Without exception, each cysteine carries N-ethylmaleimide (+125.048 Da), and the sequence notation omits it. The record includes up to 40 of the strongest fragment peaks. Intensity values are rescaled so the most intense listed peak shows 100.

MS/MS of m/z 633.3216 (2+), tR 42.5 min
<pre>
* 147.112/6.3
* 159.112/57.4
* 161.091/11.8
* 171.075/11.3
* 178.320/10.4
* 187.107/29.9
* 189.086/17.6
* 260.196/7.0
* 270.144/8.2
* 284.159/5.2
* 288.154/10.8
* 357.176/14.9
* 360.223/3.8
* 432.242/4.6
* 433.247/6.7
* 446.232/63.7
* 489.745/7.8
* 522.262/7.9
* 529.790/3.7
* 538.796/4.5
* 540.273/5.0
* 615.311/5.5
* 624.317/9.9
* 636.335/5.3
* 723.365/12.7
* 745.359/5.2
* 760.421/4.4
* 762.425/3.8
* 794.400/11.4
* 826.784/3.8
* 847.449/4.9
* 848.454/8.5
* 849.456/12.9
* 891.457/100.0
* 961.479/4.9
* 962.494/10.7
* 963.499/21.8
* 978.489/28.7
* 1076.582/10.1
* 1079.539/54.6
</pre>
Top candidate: SVTSPASFENVK, probability 99%
Mass error: -1.0 ppm | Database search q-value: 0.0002 | Order not shown by the fragments: S1-V2, F8-E9, N10-V11
Peak identities: y1 = 147.112 | a2 = 159.112 | internal TS-CO = 161.091 | internal TS-H2O = 171.075 | b2 = 187.107 | internal TS = 189.086 | b3-H2O = 270.144 | b3 = 288.154 | b4-H2O = 357.176 | y3 = 360.223 | y8 2+ = 446.232 | y9 2+ = 489.745 | y10 2+ = 540.273 | parent-H2O 2+ = 624.317 | y5 = 636.335 | y6 = 723.365 | y7 = 794.400 | y8 = 891.457 | y9 = 978.489 | y10 = 1079.539

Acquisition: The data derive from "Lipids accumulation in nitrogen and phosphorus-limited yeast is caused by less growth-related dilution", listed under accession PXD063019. The study covers Yarrowia lipolytica and Rhodotorula toruloides. Conditions of this sample: strain: IFO0880; material: cells; method: label-free data-dependent acquisition, Orbitrap Fusion Lumos. The protein sample was treated with trypsin for digestion. Dissociation method: HCD.